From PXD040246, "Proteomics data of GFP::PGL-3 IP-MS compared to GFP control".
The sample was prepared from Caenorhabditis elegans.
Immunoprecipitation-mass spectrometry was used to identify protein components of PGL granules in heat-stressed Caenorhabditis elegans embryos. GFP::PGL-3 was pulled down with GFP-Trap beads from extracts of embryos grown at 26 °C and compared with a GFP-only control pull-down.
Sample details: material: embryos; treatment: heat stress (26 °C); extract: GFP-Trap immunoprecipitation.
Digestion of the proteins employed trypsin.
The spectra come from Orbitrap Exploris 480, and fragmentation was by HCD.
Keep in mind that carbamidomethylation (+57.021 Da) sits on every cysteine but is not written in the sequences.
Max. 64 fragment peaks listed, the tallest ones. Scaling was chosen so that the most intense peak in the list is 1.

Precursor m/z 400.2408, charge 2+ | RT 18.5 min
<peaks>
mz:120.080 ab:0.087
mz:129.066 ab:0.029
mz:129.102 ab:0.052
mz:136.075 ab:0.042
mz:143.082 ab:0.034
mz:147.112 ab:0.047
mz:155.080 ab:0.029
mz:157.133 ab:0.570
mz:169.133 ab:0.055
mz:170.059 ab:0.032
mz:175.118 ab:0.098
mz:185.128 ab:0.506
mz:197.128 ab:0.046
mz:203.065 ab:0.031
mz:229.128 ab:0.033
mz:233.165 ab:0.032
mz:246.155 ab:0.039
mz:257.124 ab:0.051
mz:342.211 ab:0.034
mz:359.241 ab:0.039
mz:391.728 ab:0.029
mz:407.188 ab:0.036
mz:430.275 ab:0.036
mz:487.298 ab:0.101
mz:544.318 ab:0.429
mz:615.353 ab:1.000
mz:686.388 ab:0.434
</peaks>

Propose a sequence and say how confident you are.
LAAGGALAR
Confidence: strong

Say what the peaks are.
175.118: y1, 246.155: y2, 359.241: y3, 430.275: y4, 487.298: y5, 544.318: y6, 615.353: y7, 686.388: y8, 185.128: b2, 229.128: y2-NH3, 342.211: y3-NH3, 157.133: a2, 391.728: precursor-NH3++, 129.066: int AG, 143.082: int AA, 257.124: int AAGG

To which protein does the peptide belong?
TOG domain-containing protein (gcn-1, B3CJ34), residues 2330 to 2338.

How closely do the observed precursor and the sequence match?
The m/z calculates to 400.2429, so the error is -5.2 ppm.